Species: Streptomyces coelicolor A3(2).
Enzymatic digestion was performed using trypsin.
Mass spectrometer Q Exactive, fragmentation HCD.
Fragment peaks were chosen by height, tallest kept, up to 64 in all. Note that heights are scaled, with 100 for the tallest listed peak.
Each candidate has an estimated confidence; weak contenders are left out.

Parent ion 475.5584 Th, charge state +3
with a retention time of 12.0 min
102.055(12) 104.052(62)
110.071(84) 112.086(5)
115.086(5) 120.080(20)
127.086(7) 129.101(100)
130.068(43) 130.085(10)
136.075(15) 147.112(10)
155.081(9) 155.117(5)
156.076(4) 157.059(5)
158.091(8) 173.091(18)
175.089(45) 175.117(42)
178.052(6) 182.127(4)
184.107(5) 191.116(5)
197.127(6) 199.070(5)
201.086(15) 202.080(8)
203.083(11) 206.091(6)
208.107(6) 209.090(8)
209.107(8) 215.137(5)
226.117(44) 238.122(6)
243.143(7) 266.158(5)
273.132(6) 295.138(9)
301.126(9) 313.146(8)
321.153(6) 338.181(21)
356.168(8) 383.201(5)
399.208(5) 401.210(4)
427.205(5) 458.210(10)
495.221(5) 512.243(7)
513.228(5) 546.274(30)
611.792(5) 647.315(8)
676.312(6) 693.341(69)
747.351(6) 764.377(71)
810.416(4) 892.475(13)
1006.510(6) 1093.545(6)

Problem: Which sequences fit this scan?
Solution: MAESNKAFAHYR, 0.99

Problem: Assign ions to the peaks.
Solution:
  175.117 y1
  338.181 y2
  238.122 y3²⁺
  546.274 y4
  693.341 y5
  764.377 y6
  892.475 y7
  1006.510 y8
  1093.545 y9
  611.792 y10²⁺
  647.315 y11²⁺
  203.083 b2
  158.091 y1-NH3
  321.153 y2-NH3
  458.210 y3-NH3
  676.312 y5-NH3
  747.351 y6-NH3
  175.089 a2
  173.091 internal-AE-CO
  201.086 internal-AE
  202.080 internal-SN
  243.143 internal-NK
  273.132 internal-HY-CO
  301.126 internal-HY
  356.168 internal-FAH
  401.210 internal-SNKA
  427.205 internal-AFAH
  102.055 immonium E
  104.052 immonium M
  110.071 immonium H
  112.086 immonium R-NH3
  120.080 immonium F
  136.075 immonium Y

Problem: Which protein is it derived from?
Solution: Small ribosomal subunit protein uS7 (rspG, Q9L0K4), residues 144 to 155.

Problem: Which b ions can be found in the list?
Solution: b2.

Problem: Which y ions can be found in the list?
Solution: y1, y2, y3, y4, y5, y6, y7, y8, y9, y10 and y11.